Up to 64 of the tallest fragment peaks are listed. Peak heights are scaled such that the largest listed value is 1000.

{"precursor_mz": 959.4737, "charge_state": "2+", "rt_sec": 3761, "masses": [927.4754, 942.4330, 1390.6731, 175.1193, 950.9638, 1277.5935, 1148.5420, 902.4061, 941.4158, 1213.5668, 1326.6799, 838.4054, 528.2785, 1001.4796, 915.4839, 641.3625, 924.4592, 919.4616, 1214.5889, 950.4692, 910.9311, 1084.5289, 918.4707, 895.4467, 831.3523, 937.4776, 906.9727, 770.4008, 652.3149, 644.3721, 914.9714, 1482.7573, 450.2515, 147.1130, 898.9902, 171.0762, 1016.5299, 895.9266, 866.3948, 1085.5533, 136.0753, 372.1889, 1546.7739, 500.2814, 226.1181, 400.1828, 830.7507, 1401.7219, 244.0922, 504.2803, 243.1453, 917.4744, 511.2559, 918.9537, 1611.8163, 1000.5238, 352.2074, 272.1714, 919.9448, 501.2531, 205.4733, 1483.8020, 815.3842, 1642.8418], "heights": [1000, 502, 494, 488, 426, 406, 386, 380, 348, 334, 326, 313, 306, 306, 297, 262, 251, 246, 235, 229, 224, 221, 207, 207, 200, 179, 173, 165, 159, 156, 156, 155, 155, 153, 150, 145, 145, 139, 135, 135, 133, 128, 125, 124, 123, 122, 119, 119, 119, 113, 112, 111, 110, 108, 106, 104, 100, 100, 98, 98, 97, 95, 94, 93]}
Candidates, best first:
- KNEGVIEFVSYSDM[Oxidation]KR, probability 99%
Molecular formula: C83H132N22O28S | Matched intensity: 56% | Bonds covered: 11 of 15 | Source protein: Serine/arginine-rich splicing factor 4 (SRSF4, Q08170) | Organism: Homo sapiens | Order taken from the database: K1-N2, G4-V5, S12-D13, M14-K15
Interpreted peaks: 136.0753 -> imm. Y, 175.1193 -> y1+, 226.1181 -> b2-NH3+, 243.1453 -> b2+, 244.0922 -> int(NE), 372.1889 -> b3+, 400.1828 -> int(NEGV), 450.2515 -> y3+, 500.2814 -> a5+, 511.2559 -> b5-NH3+, 528.2785 -> b5+, 641.3625 -> b6+, 652.3149 -> y5+, 770.4008 -> b7+, 815.3842 -> y6+, 838.4054 -> y14++, 902.4061 -> y7+, 917.4744 -> b8+, 927.4754 -> p-CH4SO++, 937.4776 -> y8-CH4SO+, 950.4692 -> p-H2O++, 950.9638 -> p-NH3++, 1001.4796 -> y8+, 1085.5533 -> b10-H2O+, 1148.5420 -> y9+, 1277.5935 -> y10+, 1326.6799 -> y11-CH4SO+, 1390.6731 -> y11+, 1482.7573 -> y13-CH4SO+, 1546.7739 -> y13+

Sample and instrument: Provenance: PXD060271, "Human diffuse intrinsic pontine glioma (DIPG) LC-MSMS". The origin of the sample is Homo sapiens. The study examines how H3.3K27M oncohistones drive CREB5/ID1 expression to sustain stem-like states in diffuse intrinsic pontine glioma (DIPG) cells, and how CREB5 works with the chromatin remodeler BRG1. This dataset is an anti-Flag immunoprecipitation mass spectrometry experiment in DIPG cells, comparing a Flag-tagged bait with an empty vector control. Enzyme: trypsin. Measured on Q Exactive HF (HCD).